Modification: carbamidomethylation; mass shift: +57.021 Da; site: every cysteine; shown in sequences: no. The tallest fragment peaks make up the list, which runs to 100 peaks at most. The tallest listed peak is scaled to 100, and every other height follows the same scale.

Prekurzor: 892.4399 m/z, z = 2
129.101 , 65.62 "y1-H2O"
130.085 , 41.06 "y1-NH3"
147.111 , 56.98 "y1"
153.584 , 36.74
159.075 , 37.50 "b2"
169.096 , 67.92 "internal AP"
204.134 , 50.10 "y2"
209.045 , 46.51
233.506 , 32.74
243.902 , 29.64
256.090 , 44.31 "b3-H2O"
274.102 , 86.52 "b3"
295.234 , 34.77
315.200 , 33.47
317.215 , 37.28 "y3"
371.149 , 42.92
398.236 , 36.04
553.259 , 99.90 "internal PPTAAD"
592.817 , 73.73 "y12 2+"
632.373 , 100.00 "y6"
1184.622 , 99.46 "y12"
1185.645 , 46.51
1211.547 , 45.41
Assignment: ASDAPASPPTAADPFAIGK
Probability: 0.90
Close rivals: -
Formula: C79H122N20O27 | Theoretical neutral mass: 1782.8788 Da | Precursor mass error: -7.6 ppm | Intensity explained: 69% | Bonds covered: 7 of 18 | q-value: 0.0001 | Protein: TonB C-terminal domain-containing protein (NITMOv2_4792, A0A0K2GJM9) | Location: 100-118 | Organism: Nitrospira moscoviensis | Precursor neutral mass: 1782.865 Da | Residues whose order the peaks leave open: A1-S2, A4-S7, P8-D13, P14-A16

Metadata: Sampled organism(s): Nitrospira moscoviensis. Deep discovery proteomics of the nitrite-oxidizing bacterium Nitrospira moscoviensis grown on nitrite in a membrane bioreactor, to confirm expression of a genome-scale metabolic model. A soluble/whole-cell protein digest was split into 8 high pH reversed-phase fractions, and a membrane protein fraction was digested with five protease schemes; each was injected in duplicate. The sample: run type: fraction series; strain: M-1; genome: NZ_CP011801.1; material: cells; medium: NOB mineral salts medium with nitrite; setting: membrane bioreactor, steady state; extract: soluble protein fraction, high pH reversed-phase fractionated; fraction: high pH fraction 4. The proteins had been digested by trypsin. Tandem mass spectra were obtained on Q Exactive.